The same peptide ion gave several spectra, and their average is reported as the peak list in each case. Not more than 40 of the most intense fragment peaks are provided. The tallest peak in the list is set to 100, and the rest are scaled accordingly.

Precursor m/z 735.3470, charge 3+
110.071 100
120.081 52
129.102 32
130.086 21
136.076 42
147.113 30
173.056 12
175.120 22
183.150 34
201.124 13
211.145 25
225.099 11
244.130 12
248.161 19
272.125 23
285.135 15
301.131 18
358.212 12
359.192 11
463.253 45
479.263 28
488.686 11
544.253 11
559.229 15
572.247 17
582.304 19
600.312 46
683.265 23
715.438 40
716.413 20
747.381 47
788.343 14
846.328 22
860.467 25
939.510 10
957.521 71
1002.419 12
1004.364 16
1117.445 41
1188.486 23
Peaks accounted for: [(147.113, "y1"), (248.161, "y2"), (463.253, "y4"), (600.312, "y5"), (747.381, "y6"), (860.467, "y7"), (957.521, "y8"), (479.263, "y8++"), (173.056, "b2"), (272.125, "b3"), (572.247, "b5"), (788.343, "b7"), (129.102, "y1-H2O"), (130.086, "y1-NH3"), (358.212, "y3-H2O"), (359.192, "y3-NH3"), (582.304, "y5-H2O"), (939.510, "y8-H2O"), (244.130, "a3"), (544.253, "a5"), (183.150, "internal-PL-CO"), (211.145, "internal-PL"), (225.099, "internal-HS"), (285.135, "internal-FH"), (301.131, "internal-YH"), (110.071, "Imm-H"), (120.081, "Imm-F"), (136.076, "Imm-Y")]
Putative peptide: DGVYHCLIC(cam)DAPLFHSQTK
How sure: confident, 99%
Modified residues: carbamidomethylation on C9
Molecular formula: C97H146N26O29S2
Calculated monoisotopic mass: 2203.0190 Da
Share of listed intensity explained: 76%
Bond coverage: 11 of 18
From protein: Peptide methionine sulfoxide reductase MsrB (msrB, P0A746)
Protein's organism: Escherichia coli
Stretches of unproven order: D1-G2, Y4-H5, C6-L7, I8-A11, S16-Q17

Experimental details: Sample species: Escherichia coli. Fragmentation was carried out by HCD.